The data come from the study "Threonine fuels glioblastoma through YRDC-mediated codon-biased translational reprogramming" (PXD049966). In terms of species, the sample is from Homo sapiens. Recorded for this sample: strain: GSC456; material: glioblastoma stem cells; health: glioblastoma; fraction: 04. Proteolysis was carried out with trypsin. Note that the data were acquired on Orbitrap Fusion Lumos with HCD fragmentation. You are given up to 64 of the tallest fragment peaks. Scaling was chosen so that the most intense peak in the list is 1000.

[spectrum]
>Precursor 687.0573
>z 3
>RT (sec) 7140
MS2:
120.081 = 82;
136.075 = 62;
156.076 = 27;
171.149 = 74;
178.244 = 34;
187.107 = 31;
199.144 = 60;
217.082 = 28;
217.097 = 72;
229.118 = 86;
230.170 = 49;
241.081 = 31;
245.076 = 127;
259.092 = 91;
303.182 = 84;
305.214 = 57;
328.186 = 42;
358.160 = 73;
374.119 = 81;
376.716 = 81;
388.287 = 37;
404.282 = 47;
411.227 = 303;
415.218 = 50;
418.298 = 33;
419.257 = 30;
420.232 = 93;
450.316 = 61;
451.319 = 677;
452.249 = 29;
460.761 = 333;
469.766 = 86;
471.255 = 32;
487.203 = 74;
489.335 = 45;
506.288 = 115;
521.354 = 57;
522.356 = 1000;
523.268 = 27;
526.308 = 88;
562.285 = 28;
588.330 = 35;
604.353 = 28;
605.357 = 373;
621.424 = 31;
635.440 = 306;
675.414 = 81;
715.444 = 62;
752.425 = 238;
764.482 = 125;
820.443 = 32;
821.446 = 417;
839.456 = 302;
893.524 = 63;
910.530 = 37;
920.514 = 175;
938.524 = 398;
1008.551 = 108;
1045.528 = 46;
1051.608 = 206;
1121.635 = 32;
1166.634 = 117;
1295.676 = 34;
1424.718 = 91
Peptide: (tmtpro)-NSVFSVLDEEIAK(tmtpro) (confidence 0.99)
PTMs: a TMTpro tag on the N-terminus and a TMTpro tag on K13 | Elemental formula: C80[13C]14H153N17[15N]4O29 | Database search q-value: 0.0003 | Protein's organism: Homo sapiens | Measured neutral mass: 2058.150 Da | Order not fixed by the main ion series: none
Peak annotations:
- y2, 522.356
- y1, 451.319
- b5-H2O, 821.446
- b6, 938.524
- b3, 605.357
- y3, 635.440
- b5, 839.456
- b4, 752.425
- b7, 1051.608
- b6-H2O, 920.514
- internal DE, 245.076
- y4, 764.482
- b8, 1166.634
- b2, 506.288
- y6, 1008.551
- b10, 1424.718
- internal EE, 259.092
- internal LD, 229.118
- F immonium, 120.081
- internal DEE, 374.119
- internal LDEE, 487.203
- internal LDE, 358.160
- y5, 893.524
- tag ion, 305.214
- internal SVLD, 415.218
- internal VLD, 328.186
- a6, 910.530
- b3-NH3, 588.330
- b9, 1295.676
- y7, 1121.635
- internal SV, 187.107
- internal EE-H2O, 241.081
- b1, 419.257
- internal DE-CO, 217.082